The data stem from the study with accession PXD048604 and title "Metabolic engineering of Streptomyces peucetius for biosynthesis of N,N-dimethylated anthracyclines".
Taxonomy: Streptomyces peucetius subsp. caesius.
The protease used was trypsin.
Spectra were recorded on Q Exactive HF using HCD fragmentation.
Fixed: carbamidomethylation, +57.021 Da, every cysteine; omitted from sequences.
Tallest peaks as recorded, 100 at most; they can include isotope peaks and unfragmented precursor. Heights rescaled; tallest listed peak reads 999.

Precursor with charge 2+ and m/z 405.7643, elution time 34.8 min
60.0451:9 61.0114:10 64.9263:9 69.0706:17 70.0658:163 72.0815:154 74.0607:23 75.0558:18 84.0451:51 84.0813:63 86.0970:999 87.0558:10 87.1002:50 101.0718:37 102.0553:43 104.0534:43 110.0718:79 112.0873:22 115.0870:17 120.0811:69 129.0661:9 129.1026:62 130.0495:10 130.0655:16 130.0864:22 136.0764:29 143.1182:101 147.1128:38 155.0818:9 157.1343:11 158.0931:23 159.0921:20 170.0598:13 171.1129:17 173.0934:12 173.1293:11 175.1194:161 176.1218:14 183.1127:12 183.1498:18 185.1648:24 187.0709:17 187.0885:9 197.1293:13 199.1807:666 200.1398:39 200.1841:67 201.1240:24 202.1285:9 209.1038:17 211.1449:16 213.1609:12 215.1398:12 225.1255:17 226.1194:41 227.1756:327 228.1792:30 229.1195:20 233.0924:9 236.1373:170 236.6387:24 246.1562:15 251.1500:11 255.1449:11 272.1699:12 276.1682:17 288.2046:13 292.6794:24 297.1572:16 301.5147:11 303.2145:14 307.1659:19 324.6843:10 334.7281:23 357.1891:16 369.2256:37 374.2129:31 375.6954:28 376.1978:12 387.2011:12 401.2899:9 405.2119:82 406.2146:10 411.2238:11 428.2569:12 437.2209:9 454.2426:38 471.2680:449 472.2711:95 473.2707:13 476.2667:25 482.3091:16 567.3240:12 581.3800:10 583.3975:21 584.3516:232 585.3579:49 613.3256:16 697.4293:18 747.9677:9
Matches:
* LILPQAR (confidence 99%)
Elemental formula: C37H67N11O9; Theoretical neutral mass: 809.5123 Da; Mass error: +2.1 ppm; Share of listed intensity explained: 70%; Cleavages seen: 6 of 6; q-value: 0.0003; Source protein: DUF1015 domain-containing protein (OGH68_07740, A0ABY6I6K4); Species: Streptomyces peucetius; Precursor neutral mass: 809.514 Da
Assignments: 175.1194 is y1 | 246.1562 is y2 | 374.2129 is y3 | 471.2680 is y4 | 236.1373 is y4++ | 584.3516 is y5 | 292.6794 is y5++ | 697.4293 is y6 | 227.1756 is b2 | 158.0931 is y1-NH3 | 357.1891 is y3-NH3 | 454.2426 is y4-NH3 | 567.3240 is y5-NH3 | 199.1807 is a2 | 183.1498 is internal LP-CO | 211.1449 is internal LP | 226.1194 is internal PQ | 297.1572 is internal PQA | 70.0658 is imm. P | 84.0451 is imm. Q-NH3 | 86.0970 is imm. L/I | 101.0718 is imm. Q | 112.0873 is imm. R-NH3 | 87.1002 is imm. L/I isotope | 176.1218 is y1 isotope | 200.1841 is a2 isotope | 228.1792 is b2 isotope | 236.6387 is y4++ isotope | 472.2711 is y4 isotope | 473.2707 is y4 2nd isotope | 585.3579 is y5 isotope